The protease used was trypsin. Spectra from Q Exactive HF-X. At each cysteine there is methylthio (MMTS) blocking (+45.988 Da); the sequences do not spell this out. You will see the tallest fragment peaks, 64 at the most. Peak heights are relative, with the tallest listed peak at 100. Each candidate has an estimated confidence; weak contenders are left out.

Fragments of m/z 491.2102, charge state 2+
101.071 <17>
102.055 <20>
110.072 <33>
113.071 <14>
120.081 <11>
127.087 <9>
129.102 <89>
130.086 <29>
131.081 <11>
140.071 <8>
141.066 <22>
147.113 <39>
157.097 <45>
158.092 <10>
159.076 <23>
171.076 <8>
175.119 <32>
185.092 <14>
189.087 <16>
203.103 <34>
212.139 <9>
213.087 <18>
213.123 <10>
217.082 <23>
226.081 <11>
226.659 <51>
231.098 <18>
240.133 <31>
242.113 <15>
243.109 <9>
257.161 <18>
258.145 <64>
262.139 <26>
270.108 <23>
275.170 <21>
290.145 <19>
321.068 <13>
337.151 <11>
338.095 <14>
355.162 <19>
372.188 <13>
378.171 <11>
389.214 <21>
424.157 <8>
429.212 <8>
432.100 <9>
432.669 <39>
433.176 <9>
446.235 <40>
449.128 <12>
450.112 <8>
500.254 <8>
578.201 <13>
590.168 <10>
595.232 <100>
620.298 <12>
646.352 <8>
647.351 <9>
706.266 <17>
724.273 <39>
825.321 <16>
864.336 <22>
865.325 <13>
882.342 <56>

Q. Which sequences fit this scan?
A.
* VGTECGNQK, probability 99%

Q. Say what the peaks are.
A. 101.071: imm. Q; 102.055: imm. E; 129.102: a2; 130.086: y1-17; 131.081: internal GT-28; 141.066: internal GT-18; 147.113: y1; 157.097: b2; 159.076: internal GT; 203.103: internal TE-28; 213.087: internal TE-18; 231.098: internal TE; 240.133: b3-18; 243.109: internal NQ; 257.161: y2-18; 258.145: b3; 275.170: y2; 321.068: internal CGN; 372.188: y3-17; 389.214: y3; 429.212: y4-17; 432.669: y8-18^2+; 446.235: y4; 449.128: internal CGNQ; 450.112: internal ECGN; 578.201: y5-17; 595.232: y5; 706.266: y6-18; 724.273: y6; 825.321: y7; 864.336: y8-18; 865.325: y8-17; 882.342: y8

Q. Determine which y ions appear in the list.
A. y1, y2, y3, y4, y5, y6, y7 and y8.

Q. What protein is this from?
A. Filamin-A (FLNA, P21333), residues 570 to 578.

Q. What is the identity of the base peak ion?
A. Ion y5 is the peak at m/z 595.232: the last 5 residues (CGNQK), charge 1+.